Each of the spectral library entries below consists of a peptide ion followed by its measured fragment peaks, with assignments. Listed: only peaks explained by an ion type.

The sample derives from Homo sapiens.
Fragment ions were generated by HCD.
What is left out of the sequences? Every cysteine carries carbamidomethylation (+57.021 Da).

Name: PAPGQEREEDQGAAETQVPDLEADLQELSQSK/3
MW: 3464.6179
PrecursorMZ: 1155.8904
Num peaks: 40
141.103 6 a2
169.098 6 b2
213.088 7 int(PD)
230.115 9 int(TQ)
449.238 14 y4
455.217 4 int(PDLE)
562.323 7 y5
641.281 6 int(PDLEAD)
683.314 9 b13++
691.375 6 y6
718.830 11 b14++
736.372 4 b7
783.351 23 b15++
786.896 28 y14++
819.424 8 y7
824.870 14 b16-H2O++
833.877 19 b16++
836.433 6 y15++
888.900 21 b17-H2O++
897.906 48 b17++
932.511 11 y8
938.434 12 b18-H2O++
947.439 61 b18++
994.465 8 b9
1047.540 9 y9
1053.481 5 b20++
1109.493 16 b10
1118.579 15 y10
1237.557 6 b11
1247.611 11 y11
1360.695 9 y12
1365.600 6 b13
1436.636 6 b14
1475.737 5 y13
1554.780 4 y14-H2O
1565.694 6 b15
1572.788 100 y14
1649.290 4 y30++
1671.857 7 y15
1893.875 8 b18
P(correct): 99%

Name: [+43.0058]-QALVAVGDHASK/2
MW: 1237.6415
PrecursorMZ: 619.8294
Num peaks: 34
86.097 25 imm(L/I)
101.072 11 imm(Q)
110.072 13 imm(H)
129.103 22 y1-H2O
130.087 5 y1-NH3
143.118 4 int(VA-CO)
144.077 14 a1
147.113 8 y1
171.113 4 int(VA)
172.072 45 b1
185.128 2 int(AL)
185.165 5 int(LV-CO)
209.103 6 int(HA)
213.160 4 int(LV)
226.082 9 b2-NH3
234.145 4 y2
243.109 100 b2
305.181 4 y3
310.114 4 int(GDH)
328.197 8 a3
339.168 7 b3-NH3
356.194 24 b3
381.151 6 int(GDHA)
438.234 3 b4-NH3
442.241 20 y4
455.260 8 b4
557.272 4 y5
596.279 2 y6-H2O
614.291 15 y6
713.356 13 y7
766.378 4 y8-H2O
784.395 26 y8
865.451 2 y9-H2O
883.462 19 y9
P(correct): 99%

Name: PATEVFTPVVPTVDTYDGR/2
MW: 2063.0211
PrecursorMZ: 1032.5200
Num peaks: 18
169.097 6 b2
232.141 14 y2
252.135 5 b3-H2O
270.145 6 b3
330.167 4 int(TEV)
381.175 14 b4-H2O
399.188 37 b4
470.261 13 a5
480.245 6 b5-H2O
498.256 27 b5
611.280 13 y5
645.324 18 b6
728.358 19 b7-H2O
746.366 17 b7
1023.475 50 y9
1318.663 100 y12
1419.712 30 y13
1566.783 37 y14
P(correct): 99%

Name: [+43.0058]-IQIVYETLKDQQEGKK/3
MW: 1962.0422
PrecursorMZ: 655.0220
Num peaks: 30
136.076 86 imm(Y)
147.113 53 y1
157.097 69 b1
185.165 42 int(IV-CO)
186.124 31 int(GK)
213.160 28 int(IV)
214.155 40 int(QI-CO)
242.149 100 int(QI)
265.119 12 int(YE-CO)
268.129 29 b2-NH3
285.156 68 b2
293.114 36 int(YE)
332.229 27 y3
398.240 22 b3
480.759 14 y8++
587.828 31 y10++
643.343 14 b5-NH3
700.368 30 y6-NH3
717.387 24 y6
724.875 14 y12-H2O++
733.879 61 y12++
783.410 81 y13++
814.405 11 y7-H2O
831.438 14 y14-NH3++
832.411 63 y7
839.958 29 y14++
840.458 41 y14++ iso1
960.508 51 y8
1073.585 34 y9
1174.639 31 y10
P(correct): 99%

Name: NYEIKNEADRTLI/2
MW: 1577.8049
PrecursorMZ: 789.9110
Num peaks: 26
136.076 29 imm(Y)
215.139 8 int(TL)
242.186 8 int(IK)
250.118 87 a2
261.087 21 b2-NH3
265.118 4 int(YE-CO)
278.113 100 b2
293.113 10 int(YE)
389.145 8 b3-H2O
390.127 13 b3-NH3
407.156 94 b3
502.334 32 y4
530.293 12 y9++
617.364 5 y5
631.305 9 b5-NH3
688.398 24 y6
781.394 5 precursor-NH3++
781.897 7 precursor-NH3++ iso1
817.440 21 y7
914.458 8 y8-NH3
931.482 70 y8
1042.558 9 y9-NH3
1059.578 58 y9
1172.663 31 y10
1284.689 4 y11-NH3
1301.707 18 y11
P(correct): 99%